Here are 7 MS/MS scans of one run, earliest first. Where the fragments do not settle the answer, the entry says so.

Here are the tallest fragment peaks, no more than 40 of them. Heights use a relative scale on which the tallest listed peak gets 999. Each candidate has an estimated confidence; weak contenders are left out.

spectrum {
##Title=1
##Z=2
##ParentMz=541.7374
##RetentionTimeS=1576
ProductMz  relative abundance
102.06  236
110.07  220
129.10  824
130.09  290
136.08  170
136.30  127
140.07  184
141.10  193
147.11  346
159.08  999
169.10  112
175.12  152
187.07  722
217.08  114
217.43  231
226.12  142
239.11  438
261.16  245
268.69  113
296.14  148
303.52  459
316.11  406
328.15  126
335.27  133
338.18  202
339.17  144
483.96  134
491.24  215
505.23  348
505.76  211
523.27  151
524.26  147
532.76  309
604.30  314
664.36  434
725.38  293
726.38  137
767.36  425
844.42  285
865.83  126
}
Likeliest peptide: DAEYVEDNK, high
Formula: C45H67N11O20
Stretches of unproven order: D1-A2, E6-D7
Fragment annotation:
ion	m/z
imm(E)	102.06
y_1-H2O	129.10
y_1-NH3	130.09
imm(Y)	136.08
y_1	147.11
a_2	159.08
b_2	187.07
y_2	261.16
b_3	316.11
y_4	505.23
y_5	604.30
y_6	767.36

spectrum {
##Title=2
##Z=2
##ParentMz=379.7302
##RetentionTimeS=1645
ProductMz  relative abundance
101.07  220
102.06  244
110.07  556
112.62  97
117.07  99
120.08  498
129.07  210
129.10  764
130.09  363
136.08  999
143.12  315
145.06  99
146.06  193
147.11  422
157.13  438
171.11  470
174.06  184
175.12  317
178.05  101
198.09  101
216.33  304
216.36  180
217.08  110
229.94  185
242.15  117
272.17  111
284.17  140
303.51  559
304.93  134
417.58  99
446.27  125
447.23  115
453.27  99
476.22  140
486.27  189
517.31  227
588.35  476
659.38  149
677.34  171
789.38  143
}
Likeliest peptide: VAAATIGR, high
Formula: C32H59N11O10
Protein: Stage V sporulation protein AD (spoVAD, A0ABT6TPW3)
Residues: 181-188
Stretches of unproven order: T5-G7
Fragment annotation:
ion	m/z
a_2	143.12
b_2	171.11
y_1	175.12
b_3	242.15
y_4	446.27
y_5	517.31
y_6	588.35
y_7	659.38

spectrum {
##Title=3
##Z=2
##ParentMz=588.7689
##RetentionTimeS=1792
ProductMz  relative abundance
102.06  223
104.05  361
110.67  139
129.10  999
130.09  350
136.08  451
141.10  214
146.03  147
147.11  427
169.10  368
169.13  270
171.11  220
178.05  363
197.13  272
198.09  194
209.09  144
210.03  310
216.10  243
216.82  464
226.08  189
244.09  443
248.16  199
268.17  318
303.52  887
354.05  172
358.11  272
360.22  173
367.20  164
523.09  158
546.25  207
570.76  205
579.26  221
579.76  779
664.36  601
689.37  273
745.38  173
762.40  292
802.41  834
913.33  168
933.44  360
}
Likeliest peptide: QDMGGGDGVNVK, high
Formula: C46H77N15O19S
Protein: Uncharacterized protein (KB449_06030, A0ABT6TCF1)
Stretches of unproven order: Q1-D2, G5-V9, N10-V11
Fragment annotation:
ion	m/z
imm(M)	104.05
y_1-H2O	129.10
y_1-NH3	130.09
y_1	147.11
a_2	216.10
b_2-H2O	226.08
b_2	244.09
b_3-NH3	358.11
y_3	360.22
parent-H2O^2	579.76
y_8	745.38
y_9	802.41
b_10-H2O	913.33
y_10	933.44

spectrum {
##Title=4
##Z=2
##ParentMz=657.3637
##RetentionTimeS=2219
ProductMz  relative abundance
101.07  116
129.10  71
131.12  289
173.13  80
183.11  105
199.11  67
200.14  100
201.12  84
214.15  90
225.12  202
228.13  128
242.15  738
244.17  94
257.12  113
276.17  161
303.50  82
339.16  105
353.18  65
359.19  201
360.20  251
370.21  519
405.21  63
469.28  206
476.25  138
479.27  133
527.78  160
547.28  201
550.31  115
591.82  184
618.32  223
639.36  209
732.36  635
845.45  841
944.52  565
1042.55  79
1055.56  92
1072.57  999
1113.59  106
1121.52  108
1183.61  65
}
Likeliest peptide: IQQVINAAAETR, very high
Formula: C55H96N18O19
Protein: Ribonuclease J (rnj, A0A3D9KJY0)
Residues: 240-251
Stretches of unproven order: I1-Q2, T11-R12
Fragment annotation:
ion	m/z
imm(Q)	101.07
internal QV-CO	200.14
a_2	214.15
b_2-NH3	225.12
internal QV	228.13
b_2	242.15
internal QQ	257.12
y_2	276.17
b_3-NH3	353.18
b_3	370.21
y_3	405.21
b_4	469.28
y_4	476.25
y_10-H2O^2	527.78
y_5	547.28
y_11-H2O^2	591.82
y_6	618.32
y_7	732.36
y_8	845.45
y_9	944.52
y_10-NH3	1055.56
y_10	1072.57
y_11-NH3	1183.61

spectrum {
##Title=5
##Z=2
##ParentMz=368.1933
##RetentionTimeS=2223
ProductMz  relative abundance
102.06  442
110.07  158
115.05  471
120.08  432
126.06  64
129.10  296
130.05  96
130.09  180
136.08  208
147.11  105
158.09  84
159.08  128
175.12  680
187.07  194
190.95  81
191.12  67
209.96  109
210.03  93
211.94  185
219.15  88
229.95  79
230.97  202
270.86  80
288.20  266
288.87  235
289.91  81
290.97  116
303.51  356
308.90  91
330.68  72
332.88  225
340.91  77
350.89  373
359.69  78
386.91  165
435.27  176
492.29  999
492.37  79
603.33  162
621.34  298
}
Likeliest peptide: GGEGFLR, low or GGEGFIR, low
I/L variants: identical fragment masses.
Fragment annotation (best match):
ion	m/z
imm(E)	102.06
b_2	115.05
imm(F)	120.08
y_1-NH3	158.09
internal GE-CO	159.08
y_1	175.12
internal GE	187.07
y_2	288.20
y_6-H2O^2	330.68
y_3	435.27
y_4	492.29
y_5-H2O	603.33
y_5	621.34

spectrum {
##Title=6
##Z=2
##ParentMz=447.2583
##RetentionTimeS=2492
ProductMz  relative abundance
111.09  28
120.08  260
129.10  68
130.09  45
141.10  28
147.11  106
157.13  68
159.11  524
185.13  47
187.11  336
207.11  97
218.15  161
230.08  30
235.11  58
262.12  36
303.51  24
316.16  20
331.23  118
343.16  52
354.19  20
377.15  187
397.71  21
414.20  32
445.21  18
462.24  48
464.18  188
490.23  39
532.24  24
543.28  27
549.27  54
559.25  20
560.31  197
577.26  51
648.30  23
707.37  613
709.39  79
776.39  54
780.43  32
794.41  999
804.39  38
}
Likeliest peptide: LASTGGFLK, low
Fragment annotation:
ion	m/z
imm(F)	120.08
y_1-H2O	129.10
y_1-NH3	130.09
y_1	147.11
a_2	157.13
b_2	185.13
y_7	709.39
y_8	780.43

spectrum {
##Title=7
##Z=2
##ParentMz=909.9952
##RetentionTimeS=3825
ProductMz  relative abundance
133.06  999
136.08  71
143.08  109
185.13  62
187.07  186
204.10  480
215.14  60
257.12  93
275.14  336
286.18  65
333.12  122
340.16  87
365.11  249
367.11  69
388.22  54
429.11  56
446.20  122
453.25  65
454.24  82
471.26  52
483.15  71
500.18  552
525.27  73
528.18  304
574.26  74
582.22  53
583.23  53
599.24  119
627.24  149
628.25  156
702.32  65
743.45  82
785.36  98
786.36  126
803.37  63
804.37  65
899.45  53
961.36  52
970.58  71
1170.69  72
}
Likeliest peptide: VDIASYTVQVGDLIGLR, low
Fragment annotation:
ion	m/z
imm(Y)	136.08
y_7	743.45
y_9	970.58
y_11	1170.69

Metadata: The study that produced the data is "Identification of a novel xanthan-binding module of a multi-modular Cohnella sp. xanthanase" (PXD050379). Organism(s): Cohnella sp. Culture supernatants in LDS buffer, short NuPAGE run, in-gel trypsin digestion; nanoLC C18 110 min gradient on Q Exactive HF-X, positive DDA HCD; MaxQuant LFQ. Conditions of this sample: strain: 56 VKM B-36720; genome: JAZDQE000000000; material: culture supernatant (secretome); extract: in-gel tryptic digest. Protease for the digest: trypsin. Frag. method: HCD.